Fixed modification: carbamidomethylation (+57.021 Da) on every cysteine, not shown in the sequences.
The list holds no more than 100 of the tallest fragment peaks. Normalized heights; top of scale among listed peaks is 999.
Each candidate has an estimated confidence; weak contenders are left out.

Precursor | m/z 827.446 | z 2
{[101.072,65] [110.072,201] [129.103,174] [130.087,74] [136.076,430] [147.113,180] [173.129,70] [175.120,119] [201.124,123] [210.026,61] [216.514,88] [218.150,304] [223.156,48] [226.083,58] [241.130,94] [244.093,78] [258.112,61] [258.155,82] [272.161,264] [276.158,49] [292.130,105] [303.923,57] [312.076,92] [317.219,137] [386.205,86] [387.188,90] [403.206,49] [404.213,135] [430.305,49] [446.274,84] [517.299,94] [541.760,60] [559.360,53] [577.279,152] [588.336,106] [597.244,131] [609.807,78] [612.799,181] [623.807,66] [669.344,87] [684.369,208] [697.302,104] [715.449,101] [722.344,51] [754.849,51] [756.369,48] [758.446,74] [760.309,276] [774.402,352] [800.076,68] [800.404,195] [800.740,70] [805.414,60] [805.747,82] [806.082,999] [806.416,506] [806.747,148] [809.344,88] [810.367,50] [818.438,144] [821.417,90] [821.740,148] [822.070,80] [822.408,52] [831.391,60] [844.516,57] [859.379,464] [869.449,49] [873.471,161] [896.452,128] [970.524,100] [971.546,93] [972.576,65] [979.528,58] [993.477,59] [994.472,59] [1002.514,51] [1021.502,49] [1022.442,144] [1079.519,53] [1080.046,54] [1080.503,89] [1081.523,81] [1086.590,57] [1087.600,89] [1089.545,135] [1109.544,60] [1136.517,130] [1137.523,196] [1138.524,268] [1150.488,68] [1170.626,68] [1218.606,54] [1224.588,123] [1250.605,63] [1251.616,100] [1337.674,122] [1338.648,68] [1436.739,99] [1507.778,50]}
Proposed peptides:
#1 ERDLGIPDGEAALVAK, probability 98%
Elemental formula: C71H120N20O25
Theoretical neutral mass: 1652.8733 Da
Intensity explained: 25%
Cleavages seen: 9 of 15
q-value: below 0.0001
Protein's organism: Mus musculus
Measured neutral mass: 1652.877 Da
Order taken from the database: E1-I6, G9-E10
Ions assigned: [(218.150, "y(2)"), (684.369, "b(6)"), (612.799, "b(12)^2+"), (147.113, "y(1)"), (129.103, "y(1)-H2O"), (873.471, "y(9)"), (577.279, "b(11)^2+"), (818.438, "p-H2O^2+"), (317.219, "y(3)"), (1136.517, "b(11)-NH3"), (896.452, "b(8)"), (1224.588, "b(12)"), (201.124, "y(2)-NH3"), (1337.674, "b(13)"), (970.524, "y(10)"), (1436.739, "b(14)"), (669.344, "b(13)^2+"), (258.155, "a(2)"), (130.087, "y(1)-NH3"), (758.446, "y(8)"), (258.112, "internal GEA"), (541.760, "b(10)^2+"), (1507.778, "b(15)"), (430.305, "y(4)")]
Looks chimeric with: HIDCAYVYQNESEVGEAIQEK, charge 3, m/z 828.05; its peaks: y(2) 276.158, y(3) 404.213, y(4) 517.299, y(5) 588.336, b(5) 597.244, b(6) 760.309, y(7) 774.402, b(7) 859.379, y(9) 1002.514, b(8) 1022.442, y(10) 1089.545

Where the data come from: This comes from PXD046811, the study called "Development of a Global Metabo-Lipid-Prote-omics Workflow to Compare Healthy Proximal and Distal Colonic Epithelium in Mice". Organism(s): Mus musculus. The protease here was trypsin. Tandem mass spectra were obtained on Q Exactive HF-X by means of HCD fragmentation.